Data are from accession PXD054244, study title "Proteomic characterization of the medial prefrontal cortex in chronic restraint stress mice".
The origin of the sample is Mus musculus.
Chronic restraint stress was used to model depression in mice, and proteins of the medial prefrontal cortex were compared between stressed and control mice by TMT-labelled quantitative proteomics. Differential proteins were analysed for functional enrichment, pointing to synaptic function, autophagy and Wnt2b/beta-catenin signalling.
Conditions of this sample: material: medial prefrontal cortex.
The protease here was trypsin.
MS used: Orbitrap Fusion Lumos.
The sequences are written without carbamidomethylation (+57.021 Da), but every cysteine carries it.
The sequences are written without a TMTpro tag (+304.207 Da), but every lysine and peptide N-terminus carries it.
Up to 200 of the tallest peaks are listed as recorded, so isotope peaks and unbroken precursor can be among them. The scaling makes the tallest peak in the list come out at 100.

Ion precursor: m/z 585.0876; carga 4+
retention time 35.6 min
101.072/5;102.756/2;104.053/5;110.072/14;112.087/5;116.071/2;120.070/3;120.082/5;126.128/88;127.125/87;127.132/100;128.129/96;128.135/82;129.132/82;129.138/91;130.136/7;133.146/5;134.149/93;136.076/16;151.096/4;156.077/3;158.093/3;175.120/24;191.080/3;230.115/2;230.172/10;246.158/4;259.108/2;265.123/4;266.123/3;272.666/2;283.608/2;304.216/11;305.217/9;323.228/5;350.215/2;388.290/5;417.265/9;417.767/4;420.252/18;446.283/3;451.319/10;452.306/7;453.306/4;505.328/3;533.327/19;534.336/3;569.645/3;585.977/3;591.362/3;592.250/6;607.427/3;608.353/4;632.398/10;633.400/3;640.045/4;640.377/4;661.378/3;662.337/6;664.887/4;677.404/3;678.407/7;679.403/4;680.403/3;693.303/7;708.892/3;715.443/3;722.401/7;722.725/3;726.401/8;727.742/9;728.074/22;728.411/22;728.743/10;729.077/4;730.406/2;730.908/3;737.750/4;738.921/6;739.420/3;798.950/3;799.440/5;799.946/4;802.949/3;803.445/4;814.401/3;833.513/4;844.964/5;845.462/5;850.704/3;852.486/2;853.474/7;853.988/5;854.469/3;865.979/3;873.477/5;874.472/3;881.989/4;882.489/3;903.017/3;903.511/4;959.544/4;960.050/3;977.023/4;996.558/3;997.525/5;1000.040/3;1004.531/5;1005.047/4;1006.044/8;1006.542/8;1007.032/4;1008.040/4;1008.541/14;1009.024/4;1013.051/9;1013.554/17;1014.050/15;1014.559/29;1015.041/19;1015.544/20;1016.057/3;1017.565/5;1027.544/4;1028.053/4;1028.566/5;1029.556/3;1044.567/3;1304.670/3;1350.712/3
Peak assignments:
101.072: imm(Q)
104.053: imm(M)
112.087: imm(R-NH3)
126.128: reporter ion
127.125: reporter ion
127.132: reporter ion
128.129: reporter ion
128.135: reporter ion
129.132: reporter ion
129.138: reporter ion
130.136: reporter ion
133.146: reporter ion
134.149: reporter ion
158.093: y1-NH3
175.120: y1
246.158: y3(3+)
304.216: y2(2+)
305.217: cleaved tag
417.265: y4(2+)
417.767: y4(2+) M+1
505.328: a2
533.327: b2
607.427: y2
608.353: y7-NH3(2+)
632.398: b3
633.400: b3 M+1
640.045: y13(3+)
640.377: y13(3+) M+1
664.887: y8-NH3(2+)
715.443: b4-H2O
730.406: y9-NH3(2+)
730.908: y9-NH3(2+) M+1
738.921: y9(2+)
739.420: y9(2+) M+1
802.949: y10(2+)
803.445: y10(2+) M+1
833.513: y4
844.964: y11-NH3(2+)
845.462: y11-NH3(2+) M+1
853.474: y11(2+)
903.017: y12(2+)
903.511: y12(2+) M+1
959.544: y13(2+)
960.050: y13(2+) M+1
Top hit: DLVTQMINREPEKR
Probability correct: 99%
Next best: nothing close
Mods: only the fixed ones
Chemical formula: C88[13C]14H175N25[15N]4O30S
Calculated monoisotopic mass: 2336.3131 Da
Mass error: +3.5 ppm
Explained intensity: 64%
Cleavages seen: 9 of 13
Precursor neutral mass: 2336.321 Da